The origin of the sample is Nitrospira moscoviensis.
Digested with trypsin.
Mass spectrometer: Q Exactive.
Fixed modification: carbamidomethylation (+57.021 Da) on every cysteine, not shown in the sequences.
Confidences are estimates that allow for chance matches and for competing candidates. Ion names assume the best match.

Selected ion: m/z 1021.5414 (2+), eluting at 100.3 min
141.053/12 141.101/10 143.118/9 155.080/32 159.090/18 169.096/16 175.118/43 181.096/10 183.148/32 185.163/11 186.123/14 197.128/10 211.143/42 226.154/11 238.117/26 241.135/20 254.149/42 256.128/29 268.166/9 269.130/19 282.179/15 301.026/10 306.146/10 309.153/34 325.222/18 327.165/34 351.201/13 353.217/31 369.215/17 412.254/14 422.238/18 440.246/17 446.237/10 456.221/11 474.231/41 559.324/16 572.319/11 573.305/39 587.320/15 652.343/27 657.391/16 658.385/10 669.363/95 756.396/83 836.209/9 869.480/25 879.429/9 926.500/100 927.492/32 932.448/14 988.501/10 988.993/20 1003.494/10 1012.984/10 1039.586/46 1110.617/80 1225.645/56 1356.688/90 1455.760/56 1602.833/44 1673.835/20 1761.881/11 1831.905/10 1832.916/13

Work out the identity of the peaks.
{"175.12": "y1 +R", "572.32": "y6", "669.36": "y7 +P", "756.40": "y8 +S", "869.48": "y9 +I", "926.50": "y10 +G", "1039.59": "y11 +L", "1110.62": "y12 +A", "1225.65": "y13 +D", "1356.69": "y14 +M", "1455.76": "y15 +V", "1602.83": "y16 +F", "1673.84": "y17 +A", "1831.91": "y19 +AS", "211.14": "b2 +LP", "282.18": "b3 +A", "369.22": "b4 +S", "440.25": "b5 +A", "587.32": "b6 +F", "932.45": "b9 +VMD", "1003.49": "b10 +A", "652.34": "y7-NH3", "351.20": "b4-H2O", "422.24": "b5-H2O", "183.15": "a2", "412.25": "a5", "559.32": "a6", "141.10": "internal-PA-CO", "155.08": "internal-PG", "169.10": "internal-PA", "238.12": "internal-PAS-H2O", "256.13": "internal-PAS", "306.15": "internal-SAF", "327.17": "internal-PASA", "474.23": "internal-PASAF", "1832.92": "y19 isotope"}

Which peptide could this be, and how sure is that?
{"LPASAFVMDALGISPPGSGVR": "firm, 99%"}

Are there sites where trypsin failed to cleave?
Missed sites: 0.

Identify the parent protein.
Uncharacterized protein (NITMOv2_4591, A0A0K2GJ39), residues 136 to 156.

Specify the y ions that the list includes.
y1, y6, y7, y8, y9, y10, y11, y12, y13, y14, y15, y16, y17 and y19.

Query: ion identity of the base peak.
m/z 926.500 = y10; the last 10 residues (GISPPGSGVR), charge 1+.